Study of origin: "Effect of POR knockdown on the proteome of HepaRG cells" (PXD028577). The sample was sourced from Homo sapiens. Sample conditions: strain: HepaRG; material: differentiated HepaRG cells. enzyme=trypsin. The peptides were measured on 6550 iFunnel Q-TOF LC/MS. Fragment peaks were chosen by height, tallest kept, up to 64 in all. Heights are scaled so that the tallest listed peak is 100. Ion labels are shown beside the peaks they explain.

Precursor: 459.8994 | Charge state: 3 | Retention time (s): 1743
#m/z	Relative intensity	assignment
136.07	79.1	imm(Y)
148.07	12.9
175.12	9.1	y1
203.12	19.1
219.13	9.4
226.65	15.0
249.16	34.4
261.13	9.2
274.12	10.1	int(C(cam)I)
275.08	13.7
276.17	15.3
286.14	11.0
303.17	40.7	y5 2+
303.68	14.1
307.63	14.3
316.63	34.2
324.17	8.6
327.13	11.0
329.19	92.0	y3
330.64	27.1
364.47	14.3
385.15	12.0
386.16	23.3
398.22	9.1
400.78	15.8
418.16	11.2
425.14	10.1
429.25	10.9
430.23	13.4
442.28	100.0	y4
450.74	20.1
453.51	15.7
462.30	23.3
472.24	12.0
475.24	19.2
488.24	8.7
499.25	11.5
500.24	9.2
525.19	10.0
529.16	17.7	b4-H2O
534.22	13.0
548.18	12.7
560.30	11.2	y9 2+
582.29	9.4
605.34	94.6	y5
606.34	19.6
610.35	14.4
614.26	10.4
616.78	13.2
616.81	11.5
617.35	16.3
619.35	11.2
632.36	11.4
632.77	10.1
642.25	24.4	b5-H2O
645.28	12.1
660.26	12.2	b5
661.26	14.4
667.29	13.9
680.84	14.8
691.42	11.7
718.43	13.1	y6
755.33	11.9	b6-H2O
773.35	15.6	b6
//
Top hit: EEQC(cam)ILYLGPR
How sure: 0.99
Modifications: carbamidomethylation on C4
Chemical formula: C60H96N16O19S
Monoisotopic mass: 1376.6758 Da
Precursor error: +0.4 ppm
Matched intensity: 43%
Protein match: Peptidyl-prolyl cis-trans isomerase FKBP5 (FKBP5, Q13451)
Residues: 212-222
Organism: Homo sapiens
Observed mass: 1376.676 Da